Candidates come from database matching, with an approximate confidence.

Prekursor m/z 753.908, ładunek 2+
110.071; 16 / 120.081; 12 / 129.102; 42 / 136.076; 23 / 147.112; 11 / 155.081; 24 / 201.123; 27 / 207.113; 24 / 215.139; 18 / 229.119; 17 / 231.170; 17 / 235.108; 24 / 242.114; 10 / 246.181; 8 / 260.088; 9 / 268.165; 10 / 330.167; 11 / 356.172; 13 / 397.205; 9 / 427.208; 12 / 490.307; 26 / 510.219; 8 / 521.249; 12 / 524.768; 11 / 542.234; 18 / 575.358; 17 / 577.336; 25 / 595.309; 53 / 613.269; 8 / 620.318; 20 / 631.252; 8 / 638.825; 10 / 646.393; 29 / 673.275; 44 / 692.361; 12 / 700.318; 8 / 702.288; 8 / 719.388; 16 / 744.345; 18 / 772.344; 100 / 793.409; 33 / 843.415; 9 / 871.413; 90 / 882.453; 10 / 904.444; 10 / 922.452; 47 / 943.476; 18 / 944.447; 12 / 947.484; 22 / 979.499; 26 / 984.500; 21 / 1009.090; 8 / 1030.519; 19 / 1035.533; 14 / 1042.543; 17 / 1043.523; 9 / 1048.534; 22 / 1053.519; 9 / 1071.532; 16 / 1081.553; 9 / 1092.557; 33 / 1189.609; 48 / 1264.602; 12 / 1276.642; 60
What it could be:
#1 AYVKLAN[Deamidated]GETLDLV, probability 0.80
Marked peaks:
136.076	imm Y
207.113	a2
231.170	y2
235.108	b2
330.167	TLD internal
524.768	b10²⁺
575.358	b5
638.825	b12²⁺
646.393	b6
843.415	y8-H2O
947.484	b9
1030.519	b10-H2O
1048.534	b10
1276.642	b12

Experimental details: The biological source of the sample is Akkermansia muciniphila ATCC BAA-835. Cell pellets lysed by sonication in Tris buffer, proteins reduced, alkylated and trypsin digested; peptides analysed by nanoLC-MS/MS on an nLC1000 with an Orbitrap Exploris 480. The proteins were cleaved with trypsin. Fragment spectra were generated by HCD and measured on Orbitrap Exploris 480.